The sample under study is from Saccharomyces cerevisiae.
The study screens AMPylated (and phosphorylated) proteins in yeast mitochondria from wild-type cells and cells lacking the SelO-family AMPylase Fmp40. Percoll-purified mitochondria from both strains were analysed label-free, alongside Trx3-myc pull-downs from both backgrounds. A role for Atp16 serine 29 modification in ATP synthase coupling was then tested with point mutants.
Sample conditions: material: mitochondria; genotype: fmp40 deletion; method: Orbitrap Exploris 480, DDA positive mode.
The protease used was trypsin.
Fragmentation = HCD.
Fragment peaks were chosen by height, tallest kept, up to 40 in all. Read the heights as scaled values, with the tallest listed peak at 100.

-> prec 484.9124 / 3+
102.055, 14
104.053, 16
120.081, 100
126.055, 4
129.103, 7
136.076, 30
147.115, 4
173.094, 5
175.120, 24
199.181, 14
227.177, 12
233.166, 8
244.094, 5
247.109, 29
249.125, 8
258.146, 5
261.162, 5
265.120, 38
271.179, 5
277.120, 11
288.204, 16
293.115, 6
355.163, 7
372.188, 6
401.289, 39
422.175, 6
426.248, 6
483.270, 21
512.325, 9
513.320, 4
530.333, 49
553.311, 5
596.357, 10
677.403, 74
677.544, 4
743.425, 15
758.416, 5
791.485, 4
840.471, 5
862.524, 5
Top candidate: ESMNEALDIFRK 0.90
Modified residues: none
Formula: C62H101N17O21S
Precursor error: +5.2 ppm
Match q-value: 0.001
Source protein: Arginine--tRNA ligase, mitochondrial (MSR1, P38714)
Taxon: Saccharomyces cerevisiae
Measured neutral mass: 1451.715 Da
Order not shown by the fragments: E1-M3, N4-E5, L7-R11
Peak assignments:
102.055, 14 (a1)
104.053, 16 (immonium M)
120.081, 100 (immonium F)
126.055, 4 (unknown)
129.103, 7 (y1-H2O)
136.076, 30 (unknown)
147.115, 4 (y1)
173.094, 5 (unknown)
175.120, 24 (unknown)
199.181, 14 (unknown)
227.177, 12 (unknown)
233.166, 8 (unknown)
244.094, 5 (unknown)
247.109, 29 (unknown)
249.125, 8 (unknown)
258.146, 5 (unknown)
261.162, 5 (unknown)
265.120, 38 (unknown)
271.179, 5 (unknown)
277.120, 11 (unknown)
288.204, 16 (unknown)
293.115, 6 (unknown)
355.163, 7 (unknown)
372.188, 6 (unknown)
401.289, 39 (unknown)
422.175, 6 (unknown)
426.248, 6 (unknown)
483.270, 21 (unknown)
512.325, 9 (unknown)
513.320, 4 (unknown)
530.333, 49 (unknown)
553.311, 5 (y9 2+)
596.357, 10 (unknown)
677.403, 74 (unknown)
677.544, 4 (unknown)
743.425, 15 (unknown)
758.416, 5 (unknown)
791.485, 4 (y6)
840.471, 5 (unknown)
862.524, 5 (y7)